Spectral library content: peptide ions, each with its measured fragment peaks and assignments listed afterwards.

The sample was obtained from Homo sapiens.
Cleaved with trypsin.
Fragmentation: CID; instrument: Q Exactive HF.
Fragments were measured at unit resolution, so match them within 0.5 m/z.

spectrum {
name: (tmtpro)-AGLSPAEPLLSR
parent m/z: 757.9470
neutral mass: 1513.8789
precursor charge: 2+
m/z (Th), Abundance, ion
298.02, 5, 
348.36, 5, a1
376.24, 37, b1
433.27, 23, b2
451.28, 11, 
516.07, 7, 
518.37, 11, a3
541.10, 7, 
546.37, 33, b3
547.24, 5, b3 iso1
568.36, 10, y5-NH3
585.34, 100, y5
586.41, 11, y5 iso1
605.28, 5, a4
615.26, 11, b4-H2O
633.38, 53, b4
634.34, 6, b4 iso1
637.30, 5, 
667.07, 10, 
677.38, 30, 
678.47, 21, 
707.49, 5, 
725.75, 20, 
729.70, 13, 
737.10, 5, 
739.61, 5, 
740.41, 12, 
741.50, 8, 
742.90, 5, 
749.09, 33, precursor-H2O(2+)
773.17, 7, 
801.45, 9, b6
820.38, 5, 
837.44, 10, 
838.47, 19, 
878.58, 5, 
882.50, 47, y8
883.56, 12, y8 iso1
902.45, 6, a7
930.49, 80, b7
931.49, 16, b7 iso1
951.51, 6, y9-H2O
969.52, 41, y9
970.51, 12, y9 iso1
1000.30, 13, 
1029.66, 5, 
1030.76, 6, 
1064.50, 5, y10-H2O
1082.68, 9, y10
1139.60, 53, y11
1140.71, 14, 
1210.61, 7, 
1253.69, 6, b10
1285.69, 17, 
1340.72, 8, b11
1353.75, 10, 
1354.75, 33, 
1355.76, 21, 
1356.73, 29, 
1357.75, 81, 
1358.76, 37, 
1359.79, 48, 
1360.74, 30, 
1361.69, 8, 
}
Probability: 99%

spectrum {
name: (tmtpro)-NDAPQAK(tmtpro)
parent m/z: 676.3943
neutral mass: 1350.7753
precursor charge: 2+
m/z (Th), Abundance, ion
230.14, 4, 
305.23, 5, 
385.26, 10, 
386.25, 5, 
419.23, 9, b1
451.29, 25, y1
483.38, 7, 
484.44, 6, 
522.32, 20, y2
534.30, 98, b2
535.22, 9, b2 iso1
561.50, 5, 
563.31, 7, 
571.64, 5, 
578.26, 4, 
598.19, 5, 
603.38, 5, 
605.23, 56, b3
606.23, 11, b3 iso1
618.40, 6, 
619.36, 5, 
623.88, 58, 
632.46, 10, y3-H2O
633.30, 4, 
640.41, 12, 
641.48, 17, 
643.48, 8, 
644.34, 7, 
645.19, 6, 
646.24, 6, 
648.37, 11, 
650.32, 14, y3
651.37, 4, y3 iso1
654.58, 7, 
656.58, 8, 
658.38, 100, 
659.31, 24, 
661.57, 11, 
664.31, 7, 
667.68, 59, precursor-H2O(2+)
668.57, 8, 
734.46, 5, 
747.49, 73, y4
748.52, 10, y4 iso1
749.38, 5, 
818.50, 84, y5
819.52, 13, y5 iso1
830.47, 16, b5
901.43, 19, b6
933.61, 12, y6
934.54, 4, y6 iso1
936.50, 4, 
1047.54, 6, 
1122.56, 12, 
1176.57, 5, 
1177.63, 5, 
1190.60, 6, 
1191.60, 35, 
1192.61, 18, 
1193.64, 16, 
1194.62, 61, 
1195.63, 26, 
1196.61, 31, 
1197.60, 8, 
}
Probability: 99%

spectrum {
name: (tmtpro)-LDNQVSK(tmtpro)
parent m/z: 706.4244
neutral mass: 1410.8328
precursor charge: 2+
m/z (Th), Abundance, ion
305.27, 7, 
390.29, 10, a1
418.29, 48, b1
419.26, 3, b1 iso1
451.30, 10, y1
489.35, 3, 
517.38, 40, 
533.36, 25, b2
534.39, 3, b2 iso1
538.31, 21, y2
539.22, 3, y2 iso1
546.00, 3, 
574.38, 15, 
582.41, 3, 
592.37, 6, 
622.40, 3, 
637.39, 14, y3
647.40, 5, b3
651.35, 3, 
653.59, 3, 
660.45, 3, 
662.45, 2, 
664.47, 2, 
671.49, 8, 
674.46, 9, 
675.19, 4, 
676.14, 3, 
684.45, 3, 
685.28, 3, 
688.39, 24, 
689.47, 100, 
691.32, 5, 
694.16, 3, 
697.67, 44, precursor-H2O(2+)
748.52, 3, y4-NH3
765.46, 3, y4
775.39, 10, b4
776.28, 2, b4 iso1
846.49, 3, a5
862.52, 3, y5-NH3
874.49, 17, b5
875.45, 3, b5 iso1
879.51, 23, y5
880.45, 4, y5 iso1
943.70, 4, 
961.53, 8, b6
978.55, 6, 
979.53, 5, 
980.47, 2, 
994.53, 12, y6
1107.55, 2, 
1182.66, 5, 
1234.55, 2, 
1236.61, 3, 
1237.64, 5, 
1238.66, 4, 
1250.63, 7, 
1251.66, 22, 
1252.64, 11, 
1253.76, 11, 
1254.67, 27, 
1255.66, 17, 
1256.64, 28, 
1257.65, 12, 
}
Probability: 99%

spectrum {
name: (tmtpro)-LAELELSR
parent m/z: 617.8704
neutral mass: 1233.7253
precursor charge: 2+
m/z (Th), Abundance, ion
321.28, 10, 
334.08, 14, 
375.30, 38, y3
390.30, 12, a1
394.15, 13, 
404.10, 16, 
418.20, 36, b1
451.28, 37, 
452.19, 19, 
458.54, 11, 
470.11, 11, 
489.41, 25, b2
504.23, 12, y4
506.72, 11, 
523.41, 9, 
528.28, 10, 
535.41, 12, 
548.37, 22, 
550.62, 20, 
564.47, 11, 
565.54, 10, 
566.43, 10, 
567.51, 14, 
574.44, 12, 
580.43, 16, 
582.32, 18, 
583.14, 13, 
585.26, 10, 
587.12, 12, 
590.36, 17, a3
591.63, 17, 
594.91, 15, 
596.63, 26, 
600.21, 72, 
601.38, 27, 
602.93, 17, 
603.87, 16, 
605.92, 25, 
609.01, 100, precursor-H2O(2+)
630.01, 44, 
631.09, 19, 
653.33, 15, 
672.76, 11, 
701.03, 13, 
731.43, 18, b4
762.45, 10, 
768.64, 14, 
817.46, 36, y7
824.55, 29, 
848.34, 10, 
860.49, 61, b5
861.38, 13, b5 iso1
875.52, 19, 
973.58, 17, b6
1005.55, 17, 
1060.61, 13, b7
1073.60, 17, 
1074.60, 52, 
1075.60, 29, 
1076.61, 34, 
1077.58, 72, 
1078.59, 50, 
1079.62, 66, 
1080.62, 35, 
}
Probability: 95%

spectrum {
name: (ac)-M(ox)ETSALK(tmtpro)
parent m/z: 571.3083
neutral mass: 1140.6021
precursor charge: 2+
m/z (Th), Abundance, ion
419.28, 1, 
420.14, 4, b3
451.30, 27, y1
452.31, 3, y1 iso1
476.81, 2, y6(2+)
489.17, 3, b4-H2O
507.17, 2, b4
532.27, 3, 
534.40, 1, 
535.49, 1, 
549.42, 1, 
550.37, 2, 
553.30, 4, 
560.20, 10, b5-H2O
562.40, 11, precursor-H2O(2+)
564.34, 13, y2
565.36, 2, y2 iso1
578.19, 3, b5
584.95, 2, 
610.38, 2, 
620.11, 100, 
621.20, 2, 
635.44, 3, y3
673.34, 1, 
691.27, 17, b6
692.24, 2, b6 iso1
722.41, 2, 
776.68, 1, 
777.66, 2, 
779.25, 1, 
914.42, 2, 
981.54, 2, 
982.56, 1, 
983.61, 2, 
984.57, 5, 
985.53, 2, 
986.56, 3, 
}
Probability: 99%